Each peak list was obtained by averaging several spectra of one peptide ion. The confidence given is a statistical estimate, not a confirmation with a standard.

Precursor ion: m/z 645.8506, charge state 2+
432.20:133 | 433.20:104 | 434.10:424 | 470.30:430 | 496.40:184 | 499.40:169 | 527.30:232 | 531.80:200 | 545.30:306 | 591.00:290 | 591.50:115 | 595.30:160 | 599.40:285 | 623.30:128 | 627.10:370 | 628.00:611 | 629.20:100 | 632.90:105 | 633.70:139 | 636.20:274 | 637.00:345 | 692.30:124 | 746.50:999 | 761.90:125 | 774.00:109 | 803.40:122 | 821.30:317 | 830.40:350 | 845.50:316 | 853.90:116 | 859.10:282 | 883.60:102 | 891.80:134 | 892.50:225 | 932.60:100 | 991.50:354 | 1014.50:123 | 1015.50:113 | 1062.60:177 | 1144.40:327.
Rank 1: GVDSSVFEPLLK [99%]
Mods: none
Elemental formula: C59H95N13O19
Monoisotopic mass: 1289.6867 Da
Explained intensity: 41%
Cleavages seen: 6 of 11
Source protein: Out at first protein homolog (Oaf, Q6AYE5)
Organism: Rattus norvegicus
Residues whose order the peaks leave open: G1-S4, P9-L11
Annotated peaks: y4 470.30; b6-18 527.30; b6 545.30; y5 599.40; precursor-18^2+ 637.00; b7 692.30; y6 746.50; b8-18 803.40; b8 821.30; y7 845.50; y8 932.60; b11 1144.40

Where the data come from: Source species: Rattus norvegicus. Ion dissociation was performed by CID. Expect fragment mass errors of up to 0.5 m/z.